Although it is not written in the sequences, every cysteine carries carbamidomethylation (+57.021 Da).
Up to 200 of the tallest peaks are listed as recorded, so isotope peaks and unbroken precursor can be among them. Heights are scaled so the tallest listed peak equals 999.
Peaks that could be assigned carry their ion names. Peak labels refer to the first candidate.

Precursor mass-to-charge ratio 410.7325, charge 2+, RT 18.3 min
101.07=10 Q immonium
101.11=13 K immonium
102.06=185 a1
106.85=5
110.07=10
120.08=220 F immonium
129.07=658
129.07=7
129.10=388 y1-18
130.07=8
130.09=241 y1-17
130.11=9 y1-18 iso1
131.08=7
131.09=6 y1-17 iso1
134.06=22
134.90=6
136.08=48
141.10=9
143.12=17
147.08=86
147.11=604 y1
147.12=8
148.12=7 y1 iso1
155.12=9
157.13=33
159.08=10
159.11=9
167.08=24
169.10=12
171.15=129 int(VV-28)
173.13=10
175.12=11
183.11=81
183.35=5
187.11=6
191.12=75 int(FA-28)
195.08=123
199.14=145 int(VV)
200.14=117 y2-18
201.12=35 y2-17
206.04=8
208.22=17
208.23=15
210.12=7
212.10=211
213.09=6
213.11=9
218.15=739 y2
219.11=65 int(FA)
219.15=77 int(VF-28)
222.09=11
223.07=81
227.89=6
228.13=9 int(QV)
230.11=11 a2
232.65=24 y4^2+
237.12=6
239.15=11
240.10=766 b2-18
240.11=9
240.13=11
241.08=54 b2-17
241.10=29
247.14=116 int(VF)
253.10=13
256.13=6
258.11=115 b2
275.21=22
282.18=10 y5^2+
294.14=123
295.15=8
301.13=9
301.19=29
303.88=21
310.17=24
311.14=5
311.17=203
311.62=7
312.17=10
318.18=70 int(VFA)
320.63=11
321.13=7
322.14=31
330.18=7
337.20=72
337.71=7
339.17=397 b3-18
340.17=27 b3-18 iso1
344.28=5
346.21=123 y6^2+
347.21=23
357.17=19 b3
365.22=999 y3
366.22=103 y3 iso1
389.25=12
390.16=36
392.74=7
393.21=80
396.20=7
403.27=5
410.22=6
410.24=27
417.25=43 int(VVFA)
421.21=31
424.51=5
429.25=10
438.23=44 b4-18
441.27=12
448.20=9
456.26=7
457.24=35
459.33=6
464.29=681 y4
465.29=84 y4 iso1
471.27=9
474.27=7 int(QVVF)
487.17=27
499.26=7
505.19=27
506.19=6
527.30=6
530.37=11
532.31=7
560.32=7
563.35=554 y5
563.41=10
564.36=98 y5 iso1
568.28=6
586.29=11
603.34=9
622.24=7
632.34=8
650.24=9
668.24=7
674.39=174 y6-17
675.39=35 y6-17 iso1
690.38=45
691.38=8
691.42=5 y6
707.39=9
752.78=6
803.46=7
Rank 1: EQVVFAK, probability 99%
Modified residues: none
Molecular formula: C38H61N9O11
Bonds covered: 6 of 6
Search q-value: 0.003
Protein's organism: Homo sapiens
Measured neutral mass: 819.450 Da

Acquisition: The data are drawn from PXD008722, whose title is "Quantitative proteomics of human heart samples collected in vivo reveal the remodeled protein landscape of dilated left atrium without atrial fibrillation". Sample origin: Homo sapiens. Experimental condition: material: right atrium biopsy; clinical group: mitral valve regurgitation; fraction: 6. The peptides result from digestion with trypsin. Instrument: Q Exactive; fragmentation: HCD.